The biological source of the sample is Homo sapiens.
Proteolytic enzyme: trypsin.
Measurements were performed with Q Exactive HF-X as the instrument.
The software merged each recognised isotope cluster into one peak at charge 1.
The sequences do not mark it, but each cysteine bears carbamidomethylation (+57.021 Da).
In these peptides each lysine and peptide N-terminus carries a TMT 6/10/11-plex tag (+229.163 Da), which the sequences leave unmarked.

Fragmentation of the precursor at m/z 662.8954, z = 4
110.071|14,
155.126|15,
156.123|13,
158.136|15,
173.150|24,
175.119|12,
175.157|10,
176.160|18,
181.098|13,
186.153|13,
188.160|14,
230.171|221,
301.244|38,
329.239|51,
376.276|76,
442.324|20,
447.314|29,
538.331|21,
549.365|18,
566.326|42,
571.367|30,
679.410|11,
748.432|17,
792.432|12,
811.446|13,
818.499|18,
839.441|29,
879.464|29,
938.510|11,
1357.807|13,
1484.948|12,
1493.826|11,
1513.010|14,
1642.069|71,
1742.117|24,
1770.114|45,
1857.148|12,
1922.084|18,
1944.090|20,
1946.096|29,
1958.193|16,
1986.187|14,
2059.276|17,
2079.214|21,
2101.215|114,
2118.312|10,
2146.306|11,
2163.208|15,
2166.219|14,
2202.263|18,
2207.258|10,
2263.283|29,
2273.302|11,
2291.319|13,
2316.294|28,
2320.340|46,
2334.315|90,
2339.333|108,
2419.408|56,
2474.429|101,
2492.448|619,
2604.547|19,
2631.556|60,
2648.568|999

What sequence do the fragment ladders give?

Converting the precursor at m/z 662.8954 (4+) to neutral mass gives 2647.552 Da.

Series: y; read from: C-terminus; start: water plus a proton (19.018):
y1 376.276: +357.258 = K(+229.16)
y2 447.314: +71.038 = A
y 792.432: +345.118 = an unread stretch
y 879.464: +87.032 = S
y 1493.826: +614.362 = an unread stretch
y 2207.258: +713.432 = an unread stretch
y 2320.340: +113.082 = L/I
The last y ion falls 328.22 short of MH+, which corresponds to V with the terminal +229.16

We read the b series from the N-terminus, starting from a proton (1.007):
b1 329.239: +328.232 = V with the terminal +229.16
b2 442.324: +113.085 = L/I
b3 571.367: +129.043 = E
b 1513.010: +941.643 = an unread stretch
b 1770.114: +257.104 = maybe A + W, or E + Q; order not shown
b 1857.148: +87.034 = S
b 1986.187: +129.039 = E
b 2101.215: +115.028 = D
b 2202.263: +101.048 = T
b 2273.302: +71.039 = A
What remains between the final b ion and the whole peptide (MH+, less water)? 357.25 = K(+229.16)

Joining the ladders at b 571.367 and y 1493.826: 584.37 = an unread stretch
Joining the ladders at b 1513.010 and y 1493.826: 357.27 = K(+229.16)

The steps fix VLE(584.37 Da)K(257.104 Da)SEDTAK, where a mass stands for residues that they leave open. L = Leu or Ile.

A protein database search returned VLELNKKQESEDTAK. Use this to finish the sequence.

Gap 584.37 -> LNK(tmt) (584.385)
Gap 257.104 -> QE (257.101)
Whole peptide: calculated 2647.557 Da, measured 2647.552.

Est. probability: 99%
Fragment assignments:
mz,ion
376.28,y_1
447.31,y_2
792.43,y_5
879.46,y_6
1493.83,y_9
2207.26,y_13
2320.34,y_14
329.24,b_1
442.32,b_2
571.37,b_3
1513.01,b_7
1770.11,b_9
1857.15,b_10
1986.19,b_11
2101.22,b_12
2202.26,b_13
2273.30,b_14
301.24,a_1
1742.12,a_9
1958.19,a_11
2648.57,precursor
230.17,whole tag